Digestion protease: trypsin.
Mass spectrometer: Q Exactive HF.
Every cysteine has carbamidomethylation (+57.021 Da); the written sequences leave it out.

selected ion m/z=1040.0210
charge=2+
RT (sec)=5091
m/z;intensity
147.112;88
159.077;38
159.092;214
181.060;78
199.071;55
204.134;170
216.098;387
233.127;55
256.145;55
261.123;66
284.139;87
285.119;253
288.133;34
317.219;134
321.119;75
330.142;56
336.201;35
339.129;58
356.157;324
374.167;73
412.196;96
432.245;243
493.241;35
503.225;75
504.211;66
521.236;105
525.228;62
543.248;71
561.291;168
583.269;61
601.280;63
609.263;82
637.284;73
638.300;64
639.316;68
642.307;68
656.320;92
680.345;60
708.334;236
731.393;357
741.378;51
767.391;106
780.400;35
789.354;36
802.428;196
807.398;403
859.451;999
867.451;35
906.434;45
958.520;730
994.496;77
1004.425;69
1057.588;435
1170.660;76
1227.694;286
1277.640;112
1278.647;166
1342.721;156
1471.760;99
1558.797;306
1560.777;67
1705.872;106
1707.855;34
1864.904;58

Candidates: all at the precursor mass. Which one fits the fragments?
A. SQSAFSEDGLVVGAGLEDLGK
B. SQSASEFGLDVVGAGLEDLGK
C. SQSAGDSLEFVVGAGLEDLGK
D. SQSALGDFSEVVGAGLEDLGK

A, that is, SQSAFSEDGLVVGAGLEDLGK. Count the b and y ions that match: 18 for A, 14 for B, 13 for C and 13 for D.

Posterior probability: 99%
Fragment assignments: {"147.112": "y1", "159.077": "int. SA", "199.071": "b2-17", "204.134": "y2", "216.098": "b2", "285.119": "b3-18", "317.219": "y3", "356.157": "b4-18", "374.167": "b4", "432.245": "y4", "493.241": "a5", "503.225": "b5-18", "504.211": "b5-17", "521.236": "b5", "561.291": "y5", "731.393": "y7", "802.428": "y8", "859.451": "y9", "958.520": "y10", "1004.425": "b10-18", "1057.588": "y11", "1227.694": "y13", "1342.721": "y14", "1471.760": "y15", "1558.797": "y16", "1705.872": "y17"}